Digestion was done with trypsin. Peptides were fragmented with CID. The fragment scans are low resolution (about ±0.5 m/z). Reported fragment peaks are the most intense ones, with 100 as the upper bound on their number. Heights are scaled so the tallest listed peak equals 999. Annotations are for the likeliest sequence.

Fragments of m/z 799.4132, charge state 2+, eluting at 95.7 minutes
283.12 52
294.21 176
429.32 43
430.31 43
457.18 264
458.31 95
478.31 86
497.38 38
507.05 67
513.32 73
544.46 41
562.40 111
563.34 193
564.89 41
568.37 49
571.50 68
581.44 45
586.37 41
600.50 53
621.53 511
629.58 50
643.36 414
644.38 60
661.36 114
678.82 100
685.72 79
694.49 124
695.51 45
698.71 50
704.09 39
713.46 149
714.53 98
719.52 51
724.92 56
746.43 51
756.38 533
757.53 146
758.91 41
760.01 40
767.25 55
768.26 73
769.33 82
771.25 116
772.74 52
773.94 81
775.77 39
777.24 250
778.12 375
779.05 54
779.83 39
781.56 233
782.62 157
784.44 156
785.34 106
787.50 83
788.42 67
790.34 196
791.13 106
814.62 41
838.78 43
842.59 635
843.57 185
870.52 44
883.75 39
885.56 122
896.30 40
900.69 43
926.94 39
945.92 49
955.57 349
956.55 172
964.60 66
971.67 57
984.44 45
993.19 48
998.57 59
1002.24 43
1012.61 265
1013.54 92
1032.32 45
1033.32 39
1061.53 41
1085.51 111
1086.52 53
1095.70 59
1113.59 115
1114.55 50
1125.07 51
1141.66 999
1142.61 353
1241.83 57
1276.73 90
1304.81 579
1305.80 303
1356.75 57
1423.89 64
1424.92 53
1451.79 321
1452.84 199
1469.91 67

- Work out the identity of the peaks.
  y2 +FK = 294.21; y3 +Y = 457.18; y4 +E = 586.37; y5 +G = 643.36; y6 +L = 756.38; y7 +E = 885.56; y8 +L = 998.57; y9 +S = 1085.51; y10 +R = 1241.83; y10^2 = 621.53; y11 +D = 1356.75; y11^2 = 678.82; b4 = 513.32; b5 +S = 600.50; b6 +L = 713.46; b7 +E = 842.59; b8 +L = 955.57; b8^2 = 478.31; b9 +G = 1012.61; b10 +E = 1141.66; b11 +Y = 1304.81; b12 +F = 1451.79; y4-H2O = 568.37; a11 = 1276.73; parent-H2O^2 = 790.34; y3 isotope = 458.31; y5 isotope = 644.38; y6 isotope = 757.53; b7 isotope = 843.57; b8 isotope = 956.55; b9 isotope = 1013.54; y9 isotope = 1086.52; b10 isotope = 1142.61; b11 isotope = 1305.80; b12 isotope = 1452.84

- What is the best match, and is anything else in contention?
  (+57.02)-LADRSLELGEYFK [highly likely, 85%]; another sequence or form [less likely, 15%]

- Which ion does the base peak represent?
  The peak at m/z 1141.66 is assigned to b10, which represents the first 10 residues (LADRSLELGE), charge 1+.